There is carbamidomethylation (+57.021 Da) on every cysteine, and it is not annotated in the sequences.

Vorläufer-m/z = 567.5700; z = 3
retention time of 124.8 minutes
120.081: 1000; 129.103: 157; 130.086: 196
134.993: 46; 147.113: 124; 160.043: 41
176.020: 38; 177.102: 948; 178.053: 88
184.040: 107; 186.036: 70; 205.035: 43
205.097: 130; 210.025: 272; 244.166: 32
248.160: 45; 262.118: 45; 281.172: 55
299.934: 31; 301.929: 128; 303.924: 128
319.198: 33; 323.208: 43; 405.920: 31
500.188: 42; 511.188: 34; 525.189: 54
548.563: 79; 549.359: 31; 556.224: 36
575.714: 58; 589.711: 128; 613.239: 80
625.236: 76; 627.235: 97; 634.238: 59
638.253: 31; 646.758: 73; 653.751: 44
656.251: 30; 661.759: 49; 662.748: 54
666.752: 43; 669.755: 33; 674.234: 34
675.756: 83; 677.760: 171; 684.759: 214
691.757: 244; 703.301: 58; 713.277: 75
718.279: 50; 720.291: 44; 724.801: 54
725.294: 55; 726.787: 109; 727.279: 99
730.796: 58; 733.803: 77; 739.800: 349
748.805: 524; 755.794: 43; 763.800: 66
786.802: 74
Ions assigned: 147.113 -> y1+ | 248.160 -> y2+ | 319.198 -> y3+ | 646.758 -> y11++ | 720.291 -> y12++ | 748.805 -> y13++ | 548.563 -> y14+++ | 205.097 -> b2+ | 262.118 -> b3+ | 129.103 -> y1-H2O+ | 130.086 -> y1-NH3+ | 638.253 -> y11-NH3++ | 739.800 -> y13-H2O++ | 177.102 -> a2+ | 120.081 -> Imm-F
Candidate sequences:
1) GFGFVCFSSPEEATK with a calcium ion in place of two protons (+37.947 Da); the site is not settled, tentative
Observed mass: 1699.688 Da

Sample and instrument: The sample comes from Mus musculus. Recorded for this sample: material: embryonic stem cells; genotype: Usp7 knockout; treatment: anti-USP7 immunoprecipitation; extract: USP7 immunoprecipitate. The protease here was trypsin. Data were collected on Q Exactive Plus.